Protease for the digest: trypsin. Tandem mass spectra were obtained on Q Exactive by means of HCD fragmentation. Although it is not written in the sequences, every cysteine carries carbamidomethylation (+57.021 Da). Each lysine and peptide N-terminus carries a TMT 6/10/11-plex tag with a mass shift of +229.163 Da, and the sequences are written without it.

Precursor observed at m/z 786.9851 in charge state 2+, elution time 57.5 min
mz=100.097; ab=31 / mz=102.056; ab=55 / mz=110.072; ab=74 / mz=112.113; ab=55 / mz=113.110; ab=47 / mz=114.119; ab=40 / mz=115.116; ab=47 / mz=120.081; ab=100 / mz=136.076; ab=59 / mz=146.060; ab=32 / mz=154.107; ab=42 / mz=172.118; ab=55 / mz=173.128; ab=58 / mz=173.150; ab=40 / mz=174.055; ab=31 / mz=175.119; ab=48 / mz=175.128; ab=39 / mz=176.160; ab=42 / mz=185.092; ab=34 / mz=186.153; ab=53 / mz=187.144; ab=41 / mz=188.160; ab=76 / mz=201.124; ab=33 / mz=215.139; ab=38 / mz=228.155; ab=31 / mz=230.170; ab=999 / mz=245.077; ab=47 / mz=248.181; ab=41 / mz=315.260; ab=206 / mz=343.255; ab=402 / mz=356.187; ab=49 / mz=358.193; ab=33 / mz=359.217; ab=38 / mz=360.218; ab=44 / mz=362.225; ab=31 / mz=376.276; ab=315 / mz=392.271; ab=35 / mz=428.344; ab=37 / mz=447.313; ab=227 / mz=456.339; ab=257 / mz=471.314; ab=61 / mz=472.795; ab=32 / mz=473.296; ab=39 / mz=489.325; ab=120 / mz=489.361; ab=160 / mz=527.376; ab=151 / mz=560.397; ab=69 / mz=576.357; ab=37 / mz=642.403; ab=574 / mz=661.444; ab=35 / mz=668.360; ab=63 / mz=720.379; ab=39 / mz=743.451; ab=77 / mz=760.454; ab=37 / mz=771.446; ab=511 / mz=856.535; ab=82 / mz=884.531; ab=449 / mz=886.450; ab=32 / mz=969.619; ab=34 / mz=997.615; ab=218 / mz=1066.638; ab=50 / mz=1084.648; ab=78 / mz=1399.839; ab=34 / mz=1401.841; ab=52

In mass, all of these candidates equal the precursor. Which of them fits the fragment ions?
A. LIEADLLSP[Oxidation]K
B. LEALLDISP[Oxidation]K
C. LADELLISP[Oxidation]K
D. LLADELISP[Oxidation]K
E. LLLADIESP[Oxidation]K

Final answer: D, LLADELISP[Oxidation]K. Count of matched b and y ions: 9 for A, 7 for B, 8 for C, 11 for D and 7 for E.

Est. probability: 90%
Marked peaks:
m/z 376.276: y1 +K
m/z 489.325: y2 +P[Oxidation]
m/z 576.357: y3 +S
m/z 343.255: b1 +L
m/z 456.339: b2 +L
m/z 527.376: b3 +A
m/z 642.403: b4 +D
m/z 771.446: b5 +E
m/z 884.531: b6 +L
m/z 997.615: b7 +I
m/z 1084.648: b8 +S
m/z 471.314: y2-H2O
m/z 1066.638: b8-H2O
m/z 315.260: a1
m/z 428.344: a2
m/z 743.451: a5
m/z 856.535: a6
m/z 969.619: a7
m/z 173.128: internal IS-CO
m/z 201.124: internal IS
m/z 245.077: internal DE
m/z 102.056: Imm-E
m/z 230.170: cleaved tag